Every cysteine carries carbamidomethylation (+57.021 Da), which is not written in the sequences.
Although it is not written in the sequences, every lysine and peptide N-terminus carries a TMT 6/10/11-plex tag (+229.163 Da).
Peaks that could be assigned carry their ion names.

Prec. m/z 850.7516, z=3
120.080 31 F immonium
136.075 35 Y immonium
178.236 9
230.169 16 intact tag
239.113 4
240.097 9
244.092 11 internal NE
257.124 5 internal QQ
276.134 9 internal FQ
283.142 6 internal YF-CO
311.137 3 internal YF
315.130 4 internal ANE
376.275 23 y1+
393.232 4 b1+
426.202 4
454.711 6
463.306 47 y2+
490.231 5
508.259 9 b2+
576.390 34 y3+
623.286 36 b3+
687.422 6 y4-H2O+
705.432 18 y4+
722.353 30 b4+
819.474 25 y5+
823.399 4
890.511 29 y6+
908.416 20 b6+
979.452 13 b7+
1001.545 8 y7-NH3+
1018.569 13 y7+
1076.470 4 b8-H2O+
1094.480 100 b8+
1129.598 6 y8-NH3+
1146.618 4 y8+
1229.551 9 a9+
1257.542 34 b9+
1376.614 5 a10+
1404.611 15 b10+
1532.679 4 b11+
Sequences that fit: {"YDDVEGAN(+0.98)YFQQANELSK": 0.99}
Modifications: deamidation on N8; Calculated mass: 2549.2328 Da; Error: +0.1 ppm; Share of listed intensity explained: 94%

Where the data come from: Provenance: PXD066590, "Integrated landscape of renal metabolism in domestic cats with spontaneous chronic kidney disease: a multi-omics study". Species sampled: Felis catus. Experimental condition: material: kidney cortex. Proteins were proteolysed with trypsin. The experiment used Orbitrap Fusion Lumos as its mass spectrometer.